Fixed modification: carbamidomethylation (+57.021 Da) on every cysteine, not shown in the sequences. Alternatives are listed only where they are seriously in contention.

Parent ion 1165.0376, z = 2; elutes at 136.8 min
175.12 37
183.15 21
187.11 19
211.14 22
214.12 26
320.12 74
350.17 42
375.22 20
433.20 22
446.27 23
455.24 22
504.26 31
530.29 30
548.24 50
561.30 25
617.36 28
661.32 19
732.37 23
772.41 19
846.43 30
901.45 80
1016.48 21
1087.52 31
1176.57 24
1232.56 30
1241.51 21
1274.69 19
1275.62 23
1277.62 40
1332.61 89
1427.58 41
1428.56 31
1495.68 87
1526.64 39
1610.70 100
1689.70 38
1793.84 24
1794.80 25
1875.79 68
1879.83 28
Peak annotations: 1610.70: y14 | 1332.61: y12 | 1495.68: y13 | 901.45: y7 | 350.17: b3 | 175.12: y1 | 1087.52: y9 | 530.29: y4 | 1016.48: y8 | 772.41: y6 | 187.11: b2
Best candidate: SVYVGNVDYGSTADELEAHFR [almost certain, 99%]
Mods: none; Molecular formula: C102H149N27O36; Calculated mass: 2328.0659 Da; Explained intensity: 39%; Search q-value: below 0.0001; Order taken from the database: S1-V2, V4-V7, G10-T12, L16-E17, A18-F20

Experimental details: Taxon: Schistosoma mansoni. Cleavage enzyme: trypsin.